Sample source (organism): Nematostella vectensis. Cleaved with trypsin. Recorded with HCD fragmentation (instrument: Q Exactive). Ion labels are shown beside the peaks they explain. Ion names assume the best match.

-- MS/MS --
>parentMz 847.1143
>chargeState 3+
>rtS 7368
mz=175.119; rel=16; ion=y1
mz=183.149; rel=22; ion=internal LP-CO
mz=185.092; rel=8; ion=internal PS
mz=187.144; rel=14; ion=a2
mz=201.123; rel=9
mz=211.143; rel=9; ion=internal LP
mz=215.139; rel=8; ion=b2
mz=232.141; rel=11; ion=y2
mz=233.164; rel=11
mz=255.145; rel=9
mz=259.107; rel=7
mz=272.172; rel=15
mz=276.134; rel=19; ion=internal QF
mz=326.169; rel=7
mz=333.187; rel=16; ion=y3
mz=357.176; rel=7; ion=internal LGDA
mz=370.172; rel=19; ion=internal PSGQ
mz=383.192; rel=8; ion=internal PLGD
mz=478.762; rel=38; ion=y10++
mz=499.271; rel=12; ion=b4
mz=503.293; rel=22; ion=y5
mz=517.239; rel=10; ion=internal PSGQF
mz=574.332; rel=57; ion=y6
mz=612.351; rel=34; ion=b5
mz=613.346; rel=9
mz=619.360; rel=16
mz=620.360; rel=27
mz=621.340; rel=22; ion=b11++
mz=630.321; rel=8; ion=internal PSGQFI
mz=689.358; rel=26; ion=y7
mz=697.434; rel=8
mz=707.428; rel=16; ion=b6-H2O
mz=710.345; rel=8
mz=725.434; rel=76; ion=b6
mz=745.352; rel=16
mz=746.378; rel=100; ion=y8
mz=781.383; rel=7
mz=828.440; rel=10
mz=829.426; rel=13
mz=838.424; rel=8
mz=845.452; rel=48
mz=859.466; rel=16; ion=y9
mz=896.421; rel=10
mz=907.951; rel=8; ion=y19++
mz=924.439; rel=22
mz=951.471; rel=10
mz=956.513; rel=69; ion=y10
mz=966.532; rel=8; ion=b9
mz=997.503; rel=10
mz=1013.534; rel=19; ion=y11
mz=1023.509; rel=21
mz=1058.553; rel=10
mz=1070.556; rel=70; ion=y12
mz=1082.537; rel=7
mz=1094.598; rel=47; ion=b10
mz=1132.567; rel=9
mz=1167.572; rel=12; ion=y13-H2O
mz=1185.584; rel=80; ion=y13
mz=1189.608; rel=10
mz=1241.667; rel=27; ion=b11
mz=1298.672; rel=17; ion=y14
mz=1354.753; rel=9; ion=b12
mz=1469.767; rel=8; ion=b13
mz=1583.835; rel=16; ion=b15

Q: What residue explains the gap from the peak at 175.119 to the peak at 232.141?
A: The step is 57.022; glycine (G) has residue mass 57.021 and matches it.

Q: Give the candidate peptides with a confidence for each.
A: TIFHLLPSGQFIDGGPLGDAGLTGR
Confidence: 0.99

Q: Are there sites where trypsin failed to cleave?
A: There are none.

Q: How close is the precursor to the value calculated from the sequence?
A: Error in ppm: -0.8 (calculated m/z 847.1150).

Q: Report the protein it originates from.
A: S-adenosylmethionine synthase (NEMVEDRAFT_v1g181936, A7RTZ9), residues 274 to 298.